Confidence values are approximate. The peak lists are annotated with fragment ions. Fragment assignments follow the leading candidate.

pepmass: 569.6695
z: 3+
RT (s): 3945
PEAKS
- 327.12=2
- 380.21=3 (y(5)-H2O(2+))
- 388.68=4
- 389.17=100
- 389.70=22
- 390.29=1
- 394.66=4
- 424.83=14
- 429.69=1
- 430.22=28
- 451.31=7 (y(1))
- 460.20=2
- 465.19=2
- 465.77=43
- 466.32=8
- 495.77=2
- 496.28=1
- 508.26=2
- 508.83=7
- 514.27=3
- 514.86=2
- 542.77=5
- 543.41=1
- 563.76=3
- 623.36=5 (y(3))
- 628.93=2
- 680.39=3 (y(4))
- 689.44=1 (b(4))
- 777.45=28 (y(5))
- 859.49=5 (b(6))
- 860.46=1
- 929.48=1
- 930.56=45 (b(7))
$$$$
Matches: {"[+304.2071]-GVIDVAAPGGDK[+304.2071]": "99%"}
PTMs: a TMTpro tag on the N-terminus and a TMTpro tag on K12 | Molecular formula: C63[13C]14H129N15[15N]4O23 | Theoretical neutral mass: 1705.9860 Da | Intensity explained: 27% | Cleavages seen: 6 of 11 | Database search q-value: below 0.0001 | From protein: Secreted subtilisin-like protease (KY5_1731, A0A291Q4X0) | Protein positions: 394-405 | Species: Streptomyces formicae | Precursor neutral mass: 1705.987 Da | Order not fixed by the main ion series: G1-D4, V5-A6, G10-D11

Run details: Species sampled: Streptomyces formicae. The sample: material: whole-cell biomass; medium: SFM agar; time: 5 days growth. Digest: trypsin. Tandem mass spectra were obtained on Orbitrap Eclipse by means of CID fragmentation.